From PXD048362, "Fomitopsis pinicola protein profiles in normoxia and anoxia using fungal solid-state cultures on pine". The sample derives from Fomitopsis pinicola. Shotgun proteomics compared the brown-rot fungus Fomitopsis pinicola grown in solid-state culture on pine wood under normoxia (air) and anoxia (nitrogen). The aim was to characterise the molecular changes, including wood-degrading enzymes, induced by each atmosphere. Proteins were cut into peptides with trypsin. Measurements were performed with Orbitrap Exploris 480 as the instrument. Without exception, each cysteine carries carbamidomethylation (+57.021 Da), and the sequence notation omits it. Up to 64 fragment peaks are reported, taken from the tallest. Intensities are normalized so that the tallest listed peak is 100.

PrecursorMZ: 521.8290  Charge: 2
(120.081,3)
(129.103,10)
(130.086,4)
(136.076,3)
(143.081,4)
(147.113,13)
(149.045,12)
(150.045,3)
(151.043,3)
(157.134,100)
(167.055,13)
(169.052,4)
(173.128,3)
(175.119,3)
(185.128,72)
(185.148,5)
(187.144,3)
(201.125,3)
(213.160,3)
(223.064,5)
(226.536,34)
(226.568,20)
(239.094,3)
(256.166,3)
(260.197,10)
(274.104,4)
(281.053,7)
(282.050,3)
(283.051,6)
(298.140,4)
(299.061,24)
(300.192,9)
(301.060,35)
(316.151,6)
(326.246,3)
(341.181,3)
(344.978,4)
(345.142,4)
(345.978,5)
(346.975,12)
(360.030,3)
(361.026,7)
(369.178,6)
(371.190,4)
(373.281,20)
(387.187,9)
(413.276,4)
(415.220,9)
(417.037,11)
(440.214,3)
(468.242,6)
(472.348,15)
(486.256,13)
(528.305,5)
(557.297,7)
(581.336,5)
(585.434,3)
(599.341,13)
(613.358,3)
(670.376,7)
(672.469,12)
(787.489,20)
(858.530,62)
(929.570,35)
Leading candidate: LAADSIVLLK, probability 99%
Mods: none; Molecular formula: C48H87N11O14; Error: +0.0 ppm; Explained intensity: 61%; Neutral mass: 1041.643 Da; Order taken from the database: none
Peak labels:
(120.081,3) "n/a"
(129.103,10) "y1-H2O"
(130.086,4) "y1-NH3"
(136.076,3) "n/a"
(143.081,4) "AA internal"
(147.113,13) "y1"
(149.045,12) "n/a"
(150.045,3) "n/a"
(151.043,3) "n/a"
(157.134,100) "a2"
(167.055,13) "n/a"
(169.052,4) "n/a"
(173.128,3) "SI-CO internal"
(175.119,3) "n/a"
(185.128,72) "b2"
(185.148,5) "n/a"
(187.144,3) "n/a"
(201.125,3) "SI internal"
(213.160,3) "IV internal"
(223.064,5) "n/a"
(226.536,34) "n/a"
(226.568,20) "n/a"
(239.094,3) "n/a"
(256.166,3) "b3"
(260.197,10) "y2"
(274.104,4) "ADS internal"
(281.053,7) "n/a"
(282.050,3) "n/a"
(283.051,6) "n/a"
(298.140,4) "DSI-H2O internal"
(299.061,24) "n/a"
(300.192,9) "SIV internal"
(301.060,35) "n/a"
(316.151,6) "DSI internal"
(326.246,3) "IVL internal"
(341.181,3) "n/a"
(344.978,4) "n/a"
(345.142,4) "AADS internal"
(345.978,5) "n/a"
(346.975,12) "n/a"
(360.030,3) "n/a"
(361.026,7) "n/a"
(369.178,6) "n/a"
(371.190,4) "b4"
(373.281,20) "y3"
(387.187,9) "ADSI internal"
(413.276,4) "SIVL internal"
(415.220,9) "DSIV internal"
(417.037,11) "n/a"
(440.214,3) "b5-H2O"
(468.242,6) "n/a"
(472.348,15) "y4"
(486.256,13) "n/a"
(528.305,5) "n/a"
(557.297,7) "n/a"
(581.336,5) "n/a"
(585.434,3) "y5"
(599.341,13) "n/a"
(613.358,3) "n/a"
(670.376,7) "b7"
(672.469,12) "y6"
(787.489,20) "y7"
(858.530,62) "y8"
(929.570,35) "y9"